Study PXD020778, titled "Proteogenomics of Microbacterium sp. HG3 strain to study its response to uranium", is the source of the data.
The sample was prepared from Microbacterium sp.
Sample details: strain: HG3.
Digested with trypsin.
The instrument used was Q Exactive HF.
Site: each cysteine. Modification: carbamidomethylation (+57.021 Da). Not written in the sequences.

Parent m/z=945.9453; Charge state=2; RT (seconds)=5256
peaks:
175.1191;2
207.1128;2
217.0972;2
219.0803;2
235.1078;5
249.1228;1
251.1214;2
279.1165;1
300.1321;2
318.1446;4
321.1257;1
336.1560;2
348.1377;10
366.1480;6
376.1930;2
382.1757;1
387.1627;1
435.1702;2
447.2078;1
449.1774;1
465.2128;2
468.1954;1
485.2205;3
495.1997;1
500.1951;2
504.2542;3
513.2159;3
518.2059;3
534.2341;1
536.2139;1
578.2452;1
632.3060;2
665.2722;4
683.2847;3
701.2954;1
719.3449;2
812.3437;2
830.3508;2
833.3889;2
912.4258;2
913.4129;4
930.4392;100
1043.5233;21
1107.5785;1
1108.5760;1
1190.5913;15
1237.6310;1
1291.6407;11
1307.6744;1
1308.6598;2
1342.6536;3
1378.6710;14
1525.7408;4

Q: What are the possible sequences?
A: FSMFSTFIPNSQGAGGSR [very high]

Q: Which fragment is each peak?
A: 175.1191: y1, 207.1128: a2, 217.0972: b2-H2O, 219.0803: int SM, 235.1078: b2, 249.1228: int TF, 251.1214: int MF-CO, 279.1165: int MF, 318.1446: int FST-H2O, 336.1560: int FST, 348.1377: b3-H2O, 366.1480: b3, 376.1930: y4, 387.1627: int NSQG, 485.2205: a4, 504.2542: y6, 513.2159: b4, 632.3060: y7, 683.2847: b6-H2O, 701.2954: b6, 719.3449: y8, 830.3508: b7-H2O, 833.3889: y9, 912.4258: y10-H2O, 913.4129: y10-NH3, 930.4392: y10, 1043.5233: y11, 1190.5913: y12, 1291.6407: y13, 1378.6710: y14, 1525.7408: y15

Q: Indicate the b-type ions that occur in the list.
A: b2, b3, b4 and b6.

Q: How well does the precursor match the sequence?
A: m/z calculated: 945.9438. Resulting error: +1.6 ppm.

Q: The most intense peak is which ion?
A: Peak at m/z 930.4392, assigned y10: the last 10 residues (PNSQGAGGSR), charge 1+.

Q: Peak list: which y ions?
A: y1, y4, y6, y7, y8, y9, y10, y11, y12, y13, y14 and y15.